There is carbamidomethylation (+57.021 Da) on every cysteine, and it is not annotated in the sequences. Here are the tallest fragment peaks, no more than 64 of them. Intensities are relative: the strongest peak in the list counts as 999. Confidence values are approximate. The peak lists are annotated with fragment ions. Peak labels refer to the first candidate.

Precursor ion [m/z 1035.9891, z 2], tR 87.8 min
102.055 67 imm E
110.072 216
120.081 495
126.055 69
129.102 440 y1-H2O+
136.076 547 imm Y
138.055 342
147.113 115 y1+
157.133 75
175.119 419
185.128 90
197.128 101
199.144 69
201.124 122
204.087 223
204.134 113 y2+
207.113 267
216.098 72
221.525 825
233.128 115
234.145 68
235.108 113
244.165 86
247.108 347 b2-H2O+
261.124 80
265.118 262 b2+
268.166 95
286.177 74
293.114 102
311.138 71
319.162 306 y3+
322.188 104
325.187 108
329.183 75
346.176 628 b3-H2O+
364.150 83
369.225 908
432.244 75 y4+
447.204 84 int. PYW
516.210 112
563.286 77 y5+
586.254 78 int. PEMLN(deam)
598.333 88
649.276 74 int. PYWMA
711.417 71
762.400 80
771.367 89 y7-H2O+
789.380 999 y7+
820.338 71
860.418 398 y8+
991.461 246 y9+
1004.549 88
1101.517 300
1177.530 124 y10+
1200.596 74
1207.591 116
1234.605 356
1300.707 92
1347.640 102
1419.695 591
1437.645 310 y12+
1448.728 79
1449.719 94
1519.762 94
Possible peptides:
  YTVVGNPYWMAPEMLN(deam)GK [firm, 99%]
Mods: deamidation on N16
Formula: C95H139N21O27S2
Theoretical neutral mass: 2069.9591 Da
Intensity explained: 41%
Protein match: LIM domain kinase 2 (LIMK2, P53671)
Residues: 504-521
Taxon: Homo sapiens
Order taken from the database: Y1-T2, V3-N6, P7-Y8, P12-E13

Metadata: The specimen is from Homo sapiens. Sample details: material: kidney tissue; method: LC-MS/MS, Q Exactive HF. Digest: trypsin. Fragmentation | HCD.